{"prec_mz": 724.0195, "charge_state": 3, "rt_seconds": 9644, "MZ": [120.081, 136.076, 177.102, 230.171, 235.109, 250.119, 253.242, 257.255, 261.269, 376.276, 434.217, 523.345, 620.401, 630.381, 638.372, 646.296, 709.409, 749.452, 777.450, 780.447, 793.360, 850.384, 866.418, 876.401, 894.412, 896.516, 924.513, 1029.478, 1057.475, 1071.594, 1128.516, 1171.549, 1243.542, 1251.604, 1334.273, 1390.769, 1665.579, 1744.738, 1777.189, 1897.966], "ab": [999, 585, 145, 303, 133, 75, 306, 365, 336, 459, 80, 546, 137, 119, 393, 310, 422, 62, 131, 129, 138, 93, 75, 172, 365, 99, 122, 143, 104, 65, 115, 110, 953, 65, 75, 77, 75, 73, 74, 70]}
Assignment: NYRPDFTYADFAADFK[TMT6plex] - confident
Chemical formula: C99[13C]4H141N22[15N]O29; Calculated monoisotopic mass: 2169.0370 Da; Error: -0.2 ppm; Intensity explained: 71%; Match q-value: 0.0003; Observed mass: 2169.037 Da
Peak annotations: F immonium at 120.081, Y immonium at 136.076, cleaved tag at 230.171, internal-YA at 235.109, a2 at 250.119, y1 at 376.276, b3 at 434.217, y2 at 523.345, y3 at 638.372, b5 at 646.296, y4 at 709.409, y5 at 780.447, b6 at 793.360, a7 at 866.418, b7-H2O at 876.401, b7 at 894.412, a8 at 1029.478, b8 at 1057.475, b9 at 1128.516, b10 at 1243.542

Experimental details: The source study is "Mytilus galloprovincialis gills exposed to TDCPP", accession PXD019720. Taxonomy: Mytilus galloprovincialis. Recorded for this sample: run type: fraction series; material: gills; mixed conditions: control, solvent control (acetone) and TDCPP 10 µg/L at 7 and 28 days; extract: high pH reversed-phase peptide fraction; fraction: fraction 4. Protease used: trypsin. Instrument = LTQ Orbitrap Elite.